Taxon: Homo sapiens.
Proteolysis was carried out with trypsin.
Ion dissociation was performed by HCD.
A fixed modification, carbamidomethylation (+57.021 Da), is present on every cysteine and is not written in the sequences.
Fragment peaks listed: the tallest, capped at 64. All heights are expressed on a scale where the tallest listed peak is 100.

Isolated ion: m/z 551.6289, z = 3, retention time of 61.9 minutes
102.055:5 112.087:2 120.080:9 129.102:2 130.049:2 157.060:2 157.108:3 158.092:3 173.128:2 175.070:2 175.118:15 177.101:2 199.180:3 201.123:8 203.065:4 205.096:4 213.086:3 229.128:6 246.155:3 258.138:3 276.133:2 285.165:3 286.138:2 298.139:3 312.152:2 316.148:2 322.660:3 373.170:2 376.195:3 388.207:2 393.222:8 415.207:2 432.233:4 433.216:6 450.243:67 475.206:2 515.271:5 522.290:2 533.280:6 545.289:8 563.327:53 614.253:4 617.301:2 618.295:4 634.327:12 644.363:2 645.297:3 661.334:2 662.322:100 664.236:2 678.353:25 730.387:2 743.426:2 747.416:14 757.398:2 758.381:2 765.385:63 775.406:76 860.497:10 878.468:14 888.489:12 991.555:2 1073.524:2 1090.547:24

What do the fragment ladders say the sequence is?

The 3+ precursor at m/z 551.6289 corresponds to a neutral mass of 1651.865 Da.

The y ladder begins at 19.018 (water plus a proton) and is read from the C-terminus:
y1 175.118: +156.100 = R
y2 246.155: +71.037 = A
y3 393.222: +147.067 = F
y4 450.243: +57.021 = G
y5 563.327: +113.084 = L/I
y6 678.353: +115.026 = D
y7 765.385: +87.032 = S
y8 878.468: +113.083 = L/I
y9 991.555: +113.087 = L/I
The whole peptide (MH+) lies 661.32 above the last y ion, matching a stretch of undetermined residues

The b ions, taken from the N-terminus, build up from a proton (1.007):
b2 285.165: +284.158 = perhaps Q + R (order unknown)
b3 432.233: +147.068 = F
b4 533.280: +101.047 = T
b5 662.322: +129.042 = E
b6 775.406: +113.084 = L/I
b7 888.489: +113.083 = L/I
b9 1090.547: +202.058 = perhaps A + M, or D + S (order unknown)

Partial sequence: <284.158>FTELLSDLGFAR. Read L as L or I.

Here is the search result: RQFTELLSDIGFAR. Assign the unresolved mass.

The gap of 284.158 is RQ, calculated 284.160.
Calculated mass 1651.868 Da; observed 1651.865 Da.

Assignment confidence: firm, 99%
Explained peaks:
102.055	immonium E
112.087	immonium R-NH3
120.080	immonium F
157.108	y(1)-H2O
158.092	y(1)-NH3
173.128	int LS-CO
175.070	int SD-CO
175.118	y(1)
177.101	int GF-CO
201.123	int LS
203.065	int SD
205.096	int GF
229.128	y(2)-NH3
246.155	y(2)
258.138	b(4)-H2O²⁺
276.133	int QF
285.165	b(2)
286.138	int DIG
298.139	int LSD-H2O
316.148	int LSD
322.660	b(5)-H2O²⁺
373.170	int SDIG
376.195	y(3)-NH3
388.207	b(6)²⁺
393.222	y(3)
415.207	b(3)-NH3
432.233	b(3)
433.216	y(4)-NH3
450.243	y(4)
515.271	b(4)-H2O
533.280	b(4)
563.327	y(5)
634.327	a(5)
645.297	b(5)-NH3
662.322	b(5)
678.353	y(6)
747.416	a(6)
757.398	b(6)-H2O
758.381	b(6)-NH3
765.385	y(7)
775.406	b(6)
860.497	a(7)
878.468	y(8)
888.489	b(7)
991.555	y(9)
1073.524	b(9)-NH3
1090.547	b(9)